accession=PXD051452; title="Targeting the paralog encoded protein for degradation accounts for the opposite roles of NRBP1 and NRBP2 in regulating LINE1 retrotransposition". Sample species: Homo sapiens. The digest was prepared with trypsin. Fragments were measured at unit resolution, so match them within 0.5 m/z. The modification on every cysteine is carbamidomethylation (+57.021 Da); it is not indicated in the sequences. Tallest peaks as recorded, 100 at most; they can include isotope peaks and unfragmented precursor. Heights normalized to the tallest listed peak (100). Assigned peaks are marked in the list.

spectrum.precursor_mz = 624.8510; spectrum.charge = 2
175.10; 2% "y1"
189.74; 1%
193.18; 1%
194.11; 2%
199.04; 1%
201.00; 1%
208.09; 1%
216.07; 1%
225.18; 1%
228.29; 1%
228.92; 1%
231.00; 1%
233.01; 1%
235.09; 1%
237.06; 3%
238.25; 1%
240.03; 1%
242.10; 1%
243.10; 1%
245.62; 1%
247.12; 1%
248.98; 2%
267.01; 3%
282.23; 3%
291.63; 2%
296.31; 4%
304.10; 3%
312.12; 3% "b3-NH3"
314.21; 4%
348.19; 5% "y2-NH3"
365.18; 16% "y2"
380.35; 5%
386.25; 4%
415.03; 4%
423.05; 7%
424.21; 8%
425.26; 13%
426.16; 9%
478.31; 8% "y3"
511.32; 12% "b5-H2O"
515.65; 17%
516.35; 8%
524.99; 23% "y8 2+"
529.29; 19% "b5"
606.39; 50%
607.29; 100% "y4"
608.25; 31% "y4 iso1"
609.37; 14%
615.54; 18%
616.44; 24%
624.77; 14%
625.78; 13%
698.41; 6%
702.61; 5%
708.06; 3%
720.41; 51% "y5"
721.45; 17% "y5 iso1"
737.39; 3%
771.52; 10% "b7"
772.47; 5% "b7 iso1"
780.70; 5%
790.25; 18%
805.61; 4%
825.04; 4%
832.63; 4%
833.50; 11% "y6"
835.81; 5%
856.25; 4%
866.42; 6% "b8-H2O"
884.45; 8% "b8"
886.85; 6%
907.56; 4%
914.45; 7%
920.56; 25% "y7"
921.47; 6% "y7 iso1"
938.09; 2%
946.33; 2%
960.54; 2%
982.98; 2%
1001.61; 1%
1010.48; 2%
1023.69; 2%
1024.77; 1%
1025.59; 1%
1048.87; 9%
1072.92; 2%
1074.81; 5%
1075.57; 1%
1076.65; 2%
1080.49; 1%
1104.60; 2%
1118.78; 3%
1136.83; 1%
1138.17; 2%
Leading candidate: LSQSLLELW[Trp->Kynurenin]R
Confidence: 90%
Modifications: oxidation to kynurenine on W9 | Calculated mass: 1247.6874 Da | Error: +0.0 ppm | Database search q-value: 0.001 | Taxon: Homo sapiens | Observed mass: 1247.687 Da | Residues whose order the peaks leave open: L1-S2